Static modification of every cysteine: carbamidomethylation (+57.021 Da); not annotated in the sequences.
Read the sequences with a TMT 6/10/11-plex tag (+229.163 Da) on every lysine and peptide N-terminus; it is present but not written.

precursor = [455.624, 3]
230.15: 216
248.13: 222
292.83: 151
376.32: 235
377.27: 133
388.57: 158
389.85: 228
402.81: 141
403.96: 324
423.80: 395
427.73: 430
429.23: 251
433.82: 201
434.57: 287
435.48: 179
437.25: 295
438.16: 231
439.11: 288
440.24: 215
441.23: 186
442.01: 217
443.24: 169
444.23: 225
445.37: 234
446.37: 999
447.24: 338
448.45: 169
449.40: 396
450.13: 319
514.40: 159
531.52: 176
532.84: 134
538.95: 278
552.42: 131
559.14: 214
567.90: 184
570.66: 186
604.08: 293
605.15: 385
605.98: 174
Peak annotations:
m/z 446.37: y4
m/z 442.01: y8^2
m/z 403.96: b5^2
m/z 552.42: b8^2
m/z 447.24: y4 isotope
Candidate sequences:
1. RPLPLLPSSR | 55%
2. something else | 45%
Precursor neutral mass: 1363.850 Da

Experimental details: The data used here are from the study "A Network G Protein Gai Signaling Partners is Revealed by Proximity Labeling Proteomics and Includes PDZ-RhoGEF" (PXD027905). The origin of the sample is Homo sapiens. Protein digestion was performed with trypsin. Mass spectrometer Orbitrap Fusion, fragmentation CID. Expect fragment mass errors of up to 0.5 m/z.